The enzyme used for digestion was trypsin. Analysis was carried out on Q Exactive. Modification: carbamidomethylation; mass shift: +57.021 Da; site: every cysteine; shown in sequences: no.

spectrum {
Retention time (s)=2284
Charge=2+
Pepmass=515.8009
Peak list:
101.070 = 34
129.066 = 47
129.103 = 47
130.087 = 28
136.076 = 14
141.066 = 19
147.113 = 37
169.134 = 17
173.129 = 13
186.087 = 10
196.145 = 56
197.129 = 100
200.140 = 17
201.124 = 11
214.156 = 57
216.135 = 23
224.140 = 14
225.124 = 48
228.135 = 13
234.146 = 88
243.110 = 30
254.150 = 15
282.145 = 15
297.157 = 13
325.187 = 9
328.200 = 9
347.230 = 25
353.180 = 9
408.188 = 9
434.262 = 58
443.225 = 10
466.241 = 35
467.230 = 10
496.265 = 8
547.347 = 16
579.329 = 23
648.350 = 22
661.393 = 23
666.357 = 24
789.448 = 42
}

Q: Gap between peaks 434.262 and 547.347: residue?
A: The spacing comes out at 113.085. That corresponds to leucine or isoleucine (L/I), residue mass 113.084.

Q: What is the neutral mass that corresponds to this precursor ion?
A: The expression (m/z − 1.00728) × 2 evaluates to 1029.587 Da.

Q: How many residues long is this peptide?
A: Number of residues: 10.

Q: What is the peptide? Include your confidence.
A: QLGANISLSK, 99%

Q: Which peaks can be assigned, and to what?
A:
101.070	a(1)
129.066	int GA
129.103	y(1)-H2O
130.087	y(1)-NH3
147.113	y(1)
173.129	int IS-CO
186.087	int AN
200.140	int NI-CO
201.124	int IS
214.156	a(2)
216.135	y(2)-H2O
224.140	b(2)-H2O
225.124	b(2)-NH3
228.135	int NI
234.146	y(2)
243.110	int GAN
282.145	b(3)-NH3
347.230	y(3)
353.180	b(4)-NH3
434.262	y(4)
466.241	b(5)-H2O
467.230	b(5)-NH3
547.347	y(5)
579.329	b(6)-H2O
661.393	y(6)
666.357	b(7)-H2O
789.448	y(8)

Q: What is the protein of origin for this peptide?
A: Elongation factor Ts (tsf, A0AA87TEG1, Treponema medium), residues 261 to 270.